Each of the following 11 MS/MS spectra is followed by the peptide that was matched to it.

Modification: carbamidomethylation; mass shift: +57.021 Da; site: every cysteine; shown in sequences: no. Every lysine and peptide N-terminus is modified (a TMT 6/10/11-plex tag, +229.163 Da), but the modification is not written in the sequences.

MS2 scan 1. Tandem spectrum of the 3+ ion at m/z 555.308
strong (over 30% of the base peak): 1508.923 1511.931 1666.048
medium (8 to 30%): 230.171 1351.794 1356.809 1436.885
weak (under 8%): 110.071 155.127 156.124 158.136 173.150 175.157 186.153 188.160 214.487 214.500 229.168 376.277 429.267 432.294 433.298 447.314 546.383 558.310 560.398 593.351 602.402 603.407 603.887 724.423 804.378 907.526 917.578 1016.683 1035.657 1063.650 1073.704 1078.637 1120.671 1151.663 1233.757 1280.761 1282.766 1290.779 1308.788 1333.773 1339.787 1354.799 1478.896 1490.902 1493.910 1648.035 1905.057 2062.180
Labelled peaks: y1 +K = 376.277 | y2 +A = 447.314 | y3 +I = 560.398 | b2 +AQ = 429.267 | b3 +E = 558.310 | b5 +MD = 804.378 | whole tag = 230.171
Proposed peptide: AQEMDAQTIAK [90%]
Monoisotopic mass: 1662.9017 Da

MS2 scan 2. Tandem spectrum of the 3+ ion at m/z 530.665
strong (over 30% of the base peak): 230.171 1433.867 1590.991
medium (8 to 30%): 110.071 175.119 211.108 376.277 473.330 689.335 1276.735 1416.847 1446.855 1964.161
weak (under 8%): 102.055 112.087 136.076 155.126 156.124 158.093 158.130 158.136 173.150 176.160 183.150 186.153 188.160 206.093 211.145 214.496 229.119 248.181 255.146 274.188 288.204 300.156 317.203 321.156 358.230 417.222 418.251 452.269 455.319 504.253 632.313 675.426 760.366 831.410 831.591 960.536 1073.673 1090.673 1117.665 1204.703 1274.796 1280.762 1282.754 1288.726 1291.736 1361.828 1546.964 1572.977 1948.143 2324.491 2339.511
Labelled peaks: y1 +K = 376.277 | y2 +P = 473.330 | y5 +NEK = 1073.673 | b1 +S = 317.203 | b2 +T = 418.251 | b6 = 1117.665 | y2-H2O = 455.319 | Imm-E = 102.055 | whole tag = 230.171
Proposed peptide: STVNEKPK [90%]
Monoisotopic mass: 1588.9757 Da

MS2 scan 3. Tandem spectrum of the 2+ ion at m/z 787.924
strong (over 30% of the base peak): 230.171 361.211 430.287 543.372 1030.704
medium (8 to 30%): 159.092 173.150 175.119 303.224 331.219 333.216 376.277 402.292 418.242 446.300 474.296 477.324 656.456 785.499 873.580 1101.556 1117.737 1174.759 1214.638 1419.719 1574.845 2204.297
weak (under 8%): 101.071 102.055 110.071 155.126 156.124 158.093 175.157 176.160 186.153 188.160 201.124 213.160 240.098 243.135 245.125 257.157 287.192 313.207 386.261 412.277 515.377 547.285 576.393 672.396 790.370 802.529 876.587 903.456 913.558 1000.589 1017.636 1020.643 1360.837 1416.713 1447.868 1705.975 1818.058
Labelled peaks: y1 +R = 175.119 | y4 +GVS = 418.242 | y5 +E = 547.285 | y8 +GGE = 790.370 | y9 +L = 903.456 | y11 +PT = 1101.556 | b1 +M = 361.211 | b2 +L = 474.296 | b4 +PT = 672.396 | b10 = 1214.638 | y1-NH3 = 158.093 | y2-NH3 = 245.125 | a1 = 333.216 | a2 = 446.300 | p = 1574.845 | Imm-E = 102.055 | whole tag = 230.171
Proposed peptide: MLPTLGGEEGVSR [99%]
Monoisotopic mass: 1573.8337 Da

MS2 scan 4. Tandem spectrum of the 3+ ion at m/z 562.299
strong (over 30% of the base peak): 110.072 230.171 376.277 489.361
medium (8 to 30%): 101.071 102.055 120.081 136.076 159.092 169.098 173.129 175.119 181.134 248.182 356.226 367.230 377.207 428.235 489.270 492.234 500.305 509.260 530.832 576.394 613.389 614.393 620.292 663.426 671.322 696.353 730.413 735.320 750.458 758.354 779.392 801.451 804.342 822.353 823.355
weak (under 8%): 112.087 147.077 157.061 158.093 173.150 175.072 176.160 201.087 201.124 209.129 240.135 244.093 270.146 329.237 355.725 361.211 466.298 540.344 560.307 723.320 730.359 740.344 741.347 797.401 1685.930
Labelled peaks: y1 +K = 376.277 | y2 +L = 489.361 | y3 +S = 576.394 | y4 +S = 663.426 | y5 +S = 750.458 | b1 +M[Oxidation] = 377.207 | b2 +D = 492.234 | b3 +Q = 620.292 | b4 +D = 735.320 | b5 +S = 822.353 | b2-CH4SO = 428.235 | b4-CH4SO = 671.322 | b5-CH4SO = 758.354 | b5-H2O = 804.342 | Imm-Q = 101.071 | whole tag = 230.171
Proposed peptide: M[Oxidation]DQDSLSSSLK [99%]
Monoisotopic mass: 1683.8755 Da

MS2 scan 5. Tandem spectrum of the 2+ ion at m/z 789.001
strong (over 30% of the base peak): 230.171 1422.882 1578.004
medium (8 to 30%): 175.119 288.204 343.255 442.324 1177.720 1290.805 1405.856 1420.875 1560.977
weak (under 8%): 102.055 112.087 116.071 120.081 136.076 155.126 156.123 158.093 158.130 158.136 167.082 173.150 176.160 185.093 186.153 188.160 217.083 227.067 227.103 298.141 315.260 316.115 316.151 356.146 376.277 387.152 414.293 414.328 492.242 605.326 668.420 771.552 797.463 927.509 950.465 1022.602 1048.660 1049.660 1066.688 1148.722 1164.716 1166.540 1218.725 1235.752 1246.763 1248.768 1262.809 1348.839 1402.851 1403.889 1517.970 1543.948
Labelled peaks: y1 +R = 175.119 | y2 +L = 288.204 | b1 +L = 343.255 | b2 +A = 414.293 | b3 +K = 771.552 | b5 +YN = 1048.660 | y1-NH3 = 158.093 | a1 = 315.260 | Imm-R-NH3 = 112.087 | Imm-Y = 136.076 | whole tag = 230.171
Proposed peptide: LAKYNQLLR [90%]
Monoisotopic mass: 1575.9866 Da

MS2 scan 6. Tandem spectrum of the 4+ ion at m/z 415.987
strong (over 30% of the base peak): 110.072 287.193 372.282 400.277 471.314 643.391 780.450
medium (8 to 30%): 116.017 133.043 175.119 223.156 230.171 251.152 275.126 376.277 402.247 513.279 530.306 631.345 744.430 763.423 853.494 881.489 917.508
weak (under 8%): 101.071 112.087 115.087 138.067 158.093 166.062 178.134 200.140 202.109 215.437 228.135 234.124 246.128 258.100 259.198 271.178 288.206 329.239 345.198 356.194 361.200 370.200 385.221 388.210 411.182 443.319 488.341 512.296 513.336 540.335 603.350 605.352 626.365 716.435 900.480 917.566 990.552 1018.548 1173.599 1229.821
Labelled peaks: y1 +R = 175.119 | y2 +L = 288.206 | y3 +N = 402.247 | y4 +Q = 530.306 | y5 +L = 643.391 | y6 +H = 780.450 | y7 +H = 917.508 | b1 +G = 287.193 | b2 +L = 400.277 | b3 +A = 471.314 | b4 +C = 631.345 | b5 +L = 744.430 | b6 +H = 881.489 | b7 +H = 1018.548 | y1-NH3 = 158.093 | y2-NH3 = 271.178 | y3-NH3 = 385.221 | y4-H2O = 512.296 | y4-NH3 = 513.279 | y5-NH3 = 626.365 | y6-NH3 = 763.423 | y7-NH3 = 900.480 | y9-NH3 = 1173.599 | a1 = 259.198 | a2 = 372.282 | a3 = 443.319 | a4 = 603.350 | a5 = 716.435 | a6 = 853.494 | a7 = 990.552 | int(NL-CO) = 200.140 | int(LH-CO) = 223.156 | int(NL) = 228.135 | int(LH) = 251.152 | int(HH) = 275.126 | int(LQN) = 356.194 | int(LHH) = 388.210 | int(CLH) = 411.182 | Imm-Q = 101.071 | Imm-H = 110.072 | Imm-R-NH3 = 112.087 | Imm-C(cam) = 133.043 | whole tag = 230.171
Proposed peptide: GLACLHHLQNLR [99%]
Monoisotopic mass: 1659.9194 Da

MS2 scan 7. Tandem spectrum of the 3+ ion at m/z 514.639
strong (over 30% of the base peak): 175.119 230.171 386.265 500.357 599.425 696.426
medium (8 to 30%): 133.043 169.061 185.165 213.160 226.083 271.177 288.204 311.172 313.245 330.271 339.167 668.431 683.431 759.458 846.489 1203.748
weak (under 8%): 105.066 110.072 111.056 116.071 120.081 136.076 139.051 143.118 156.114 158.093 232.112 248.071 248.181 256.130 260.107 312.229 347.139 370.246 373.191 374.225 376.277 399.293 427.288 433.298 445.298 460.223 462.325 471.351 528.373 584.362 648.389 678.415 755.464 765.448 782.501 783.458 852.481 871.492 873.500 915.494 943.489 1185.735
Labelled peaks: y1 +R = 175.119 | y2 +I = 288.204 | y4 +IV = 500.357 | y5 +V = 599.425 | y6 +C = 759.458 | b6 = 783.458 | b7 +C = 943.489 | y1-NH3 = 158.093 | y2-NH3 = 271.177 | y3-NH3 = 370.246 | b6-H2O = 765.448 | a6 = 755.464 | a7 = 915.494 | int(VIV) = 312.229 | int(CVI) = 373.191 | Imm-C(cam) = 133.043 | whole tag = 230.171
Proposed peptide: ASGLQPCVIVIR [90%]
Monoisotopic mass: 1540.8962 Da

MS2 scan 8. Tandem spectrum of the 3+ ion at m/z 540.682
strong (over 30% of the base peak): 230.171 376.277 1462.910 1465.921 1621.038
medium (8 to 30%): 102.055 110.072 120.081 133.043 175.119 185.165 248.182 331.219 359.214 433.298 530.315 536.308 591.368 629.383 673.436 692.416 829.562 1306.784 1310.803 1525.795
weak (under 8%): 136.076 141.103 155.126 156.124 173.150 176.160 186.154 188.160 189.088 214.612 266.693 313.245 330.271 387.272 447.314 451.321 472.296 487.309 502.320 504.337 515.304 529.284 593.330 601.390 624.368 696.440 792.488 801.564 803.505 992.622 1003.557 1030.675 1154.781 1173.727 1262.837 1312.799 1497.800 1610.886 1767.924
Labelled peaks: y1 +K = 376.277 | y2 +A = 447.314 | y3 +G = 504.337 | y4 +S = 591.368 | y5 +T = 692.416 | b1 +E = 359.214 | b2 +I = 472.296 | b3 +K = 829.562 | b7 = 1173.727 | y3-NH3 = 487.309 | a1 = 331.219 | a3 = 801.564 | Imm-E = 102.055 | whole tag = 230.171
Proposed peptide: EIKVTSGAK [99%]
Monoisotopic mass: 1619.0226 Da

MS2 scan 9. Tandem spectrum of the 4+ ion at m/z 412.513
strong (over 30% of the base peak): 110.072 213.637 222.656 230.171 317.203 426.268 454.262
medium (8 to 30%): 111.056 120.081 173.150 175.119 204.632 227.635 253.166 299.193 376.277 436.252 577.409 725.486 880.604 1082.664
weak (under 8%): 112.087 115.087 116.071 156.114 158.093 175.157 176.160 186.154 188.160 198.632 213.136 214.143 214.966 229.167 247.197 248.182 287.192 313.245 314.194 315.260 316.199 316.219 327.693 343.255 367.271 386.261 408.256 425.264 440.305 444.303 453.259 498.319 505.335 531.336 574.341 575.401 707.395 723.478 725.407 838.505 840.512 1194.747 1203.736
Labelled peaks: y1 +R = 175.119 | y3²⁺ +IR = 222.656 | b1 +I = 343.255 | b2 +T = 444.303 | b3 +S = 531.336 | b7 = 1203.736 | y1-NH3 = 158.093 | y2-NH3 = 314.194 | y3-NH3²⁺ = 214.143 | a1 = 315.260 | p-NH3⁴⁺ = 408.256 | Imm-R-NH3 = 112.087 | whole tag = 230.171
Proposed peptide: ITSVKTDIRR [90%]
Monoisotopic mass: 1646.0245 Da

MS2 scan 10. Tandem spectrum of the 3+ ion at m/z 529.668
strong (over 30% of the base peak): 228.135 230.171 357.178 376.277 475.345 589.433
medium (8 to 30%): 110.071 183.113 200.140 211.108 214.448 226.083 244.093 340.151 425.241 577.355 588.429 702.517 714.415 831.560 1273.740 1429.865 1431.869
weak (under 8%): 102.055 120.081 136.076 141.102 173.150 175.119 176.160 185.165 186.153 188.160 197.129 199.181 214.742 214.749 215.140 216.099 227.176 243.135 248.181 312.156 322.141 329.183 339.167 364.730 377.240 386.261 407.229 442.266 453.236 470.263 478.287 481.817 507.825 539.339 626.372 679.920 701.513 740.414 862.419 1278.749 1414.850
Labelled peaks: y1 +K = 376.277 | y2 +Y = 539.339 | y3 +S = 626.372 | y4 +N = 740.414 | b1 +F = 377.240 | Imm-F = 120.081 | Imm-Y = 136.076 | whole tag = 230.171
Proposed peptide: FKLNSYK [90%]
Monoisotopic mass: 1585.9800 Da

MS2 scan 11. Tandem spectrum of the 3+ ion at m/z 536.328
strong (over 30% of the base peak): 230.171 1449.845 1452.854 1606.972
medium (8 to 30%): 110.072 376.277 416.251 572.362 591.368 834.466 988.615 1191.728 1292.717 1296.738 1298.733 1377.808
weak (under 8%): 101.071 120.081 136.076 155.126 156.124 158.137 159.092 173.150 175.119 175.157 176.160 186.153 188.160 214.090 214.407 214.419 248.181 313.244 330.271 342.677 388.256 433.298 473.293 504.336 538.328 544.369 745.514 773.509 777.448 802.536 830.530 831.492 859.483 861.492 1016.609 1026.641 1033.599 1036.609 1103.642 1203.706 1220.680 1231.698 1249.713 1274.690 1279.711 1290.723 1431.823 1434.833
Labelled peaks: y1 +K = 376.277 | y2 +Q = 504.336 | y3 +S = 591.368 | y4 +W = 777.448 | y5 +G = 834.466 | y6 +K = 1191.728 | b1 +W = 416.251 | b2 +K = 773.509 | b3 +G = 830.530 | b4 +W = 1016.609 | b5 +S = 1103.642 | b6 +Q = 1231.698 | a1 = 388.256 | a2 = 745.514 | a3 = 802.536 | a4 = 988.615 | a6 = 1203.706 | p = 1606.972 | Imm-Q = 101.071 | Imm-W = 159.092 | whole tag = 230.171
Proposed peptide: WKGWSQK [99%]
Monoisotopic mass: 1605.9600 Da

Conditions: The sample was taken from Homo sapiens. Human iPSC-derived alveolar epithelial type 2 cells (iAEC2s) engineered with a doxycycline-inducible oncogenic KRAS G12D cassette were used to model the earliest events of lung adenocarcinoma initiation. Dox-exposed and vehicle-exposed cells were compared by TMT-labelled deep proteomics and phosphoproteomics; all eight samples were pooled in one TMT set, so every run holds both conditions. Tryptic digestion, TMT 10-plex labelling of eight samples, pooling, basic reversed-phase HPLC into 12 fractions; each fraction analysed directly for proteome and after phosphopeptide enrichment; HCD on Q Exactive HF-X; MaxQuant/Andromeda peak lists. The proteins underwent trypsin digestion. Measured on Q Exactive HF-X. Fragments with a clear isotope pattern were recalculated as singly charged ions.